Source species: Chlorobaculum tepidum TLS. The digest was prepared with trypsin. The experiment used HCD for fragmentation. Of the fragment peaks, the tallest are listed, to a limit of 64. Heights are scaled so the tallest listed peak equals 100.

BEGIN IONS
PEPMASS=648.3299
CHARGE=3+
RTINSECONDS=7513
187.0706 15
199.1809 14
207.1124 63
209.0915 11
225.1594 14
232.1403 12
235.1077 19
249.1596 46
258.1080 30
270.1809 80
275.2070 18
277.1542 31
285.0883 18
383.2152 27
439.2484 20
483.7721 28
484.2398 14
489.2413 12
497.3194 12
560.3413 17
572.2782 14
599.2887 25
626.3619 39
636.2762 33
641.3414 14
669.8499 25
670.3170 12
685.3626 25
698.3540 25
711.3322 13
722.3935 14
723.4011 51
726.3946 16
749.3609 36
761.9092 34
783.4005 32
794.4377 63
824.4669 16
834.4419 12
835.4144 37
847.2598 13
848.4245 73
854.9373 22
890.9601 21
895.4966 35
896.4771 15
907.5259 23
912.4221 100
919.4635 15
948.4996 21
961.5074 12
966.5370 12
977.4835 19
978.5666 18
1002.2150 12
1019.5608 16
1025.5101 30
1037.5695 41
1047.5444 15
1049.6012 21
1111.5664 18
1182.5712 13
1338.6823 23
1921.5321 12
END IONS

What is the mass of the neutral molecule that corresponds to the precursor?
1941.968 Da. Working: subtract the proton mass 1.00728 from the m/z, then multiply by 3.

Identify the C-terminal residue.
The residue is arginine (R).

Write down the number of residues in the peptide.
It has 18 residues.

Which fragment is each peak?
  383.2152 y_3
  599.2887 y_5
  698.3540 y_6
  835.4144 y_7
  948.4996 y_8
  1111.5664 y_9
  641.3414 y_11^2
  1338.6823 y_12
  669.8499 y_12^2
  726.3946 y_13^2
  761.9092 y_14^2
  854.9373 y_16^2
  235.1077 b_2
  977.4835 b_10-H2O
  207.1124 a_2
  258.1080 int. AGE

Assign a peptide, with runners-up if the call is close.
1. YAGEAIGGLYLHVTDHAR: almost certain, 99%
Probably co-isolated: LYVRPTSETIIWSSYK, charge 3, m/z 648.35; its peaks: b_2 277.1542, y_4 484.2398, y_5 670.3170, y_6 783.4005, b_9 1047.5444